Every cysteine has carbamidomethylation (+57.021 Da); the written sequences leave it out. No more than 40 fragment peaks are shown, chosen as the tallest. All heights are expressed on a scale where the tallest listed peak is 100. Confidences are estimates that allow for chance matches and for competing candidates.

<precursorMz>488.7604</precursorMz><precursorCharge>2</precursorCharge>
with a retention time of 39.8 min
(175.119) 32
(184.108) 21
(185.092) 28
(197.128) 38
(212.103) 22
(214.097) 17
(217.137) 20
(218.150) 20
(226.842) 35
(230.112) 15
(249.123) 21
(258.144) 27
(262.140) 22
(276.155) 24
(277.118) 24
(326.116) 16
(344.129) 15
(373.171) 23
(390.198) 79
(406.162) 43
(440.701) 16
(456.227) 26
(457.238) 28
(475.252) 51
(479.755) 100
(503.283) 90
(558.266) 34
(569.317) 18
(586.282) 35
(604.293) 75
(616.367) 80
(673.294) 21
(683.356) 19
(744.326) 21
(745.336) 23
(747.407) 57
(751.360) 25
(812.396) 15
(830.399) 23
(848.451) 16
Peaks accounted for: y2 (276.155), y3 (390.198), y4 (503.283), y5 (616.367), y6 (747.407), y7 (848.451), b2 (230.112), b7 (830.399), y2-H2O (258.144), y3-NH3 (373.171), b2-H2O (212.103), b3-NH3 (344.129), b4-H2O (456.227), b5-H2O (569.317), b6-H2O (683.356), b7-H2O (812.396), precursor-H2O 2+ (479.755)
Shortlist:
  QTMLINEK (confident)
Formula: C41H73N11O14S
Calculated monoisotopic mass: 975.5059 Da
Matched intensity: 49%
Bonds covered: 7 of 7
Taxon: Escherichia coli
Neutral mass: 975.506 Da
Order not shown by the fragments: none

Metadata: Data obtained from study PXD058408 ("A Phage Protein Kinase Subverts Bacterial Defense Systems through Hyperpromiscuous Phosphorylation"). In terms of species, the sample is from Escherichia coli. The sample: material: cells. enzyme=trypsin. For these spectra the fragmentation method was HCD.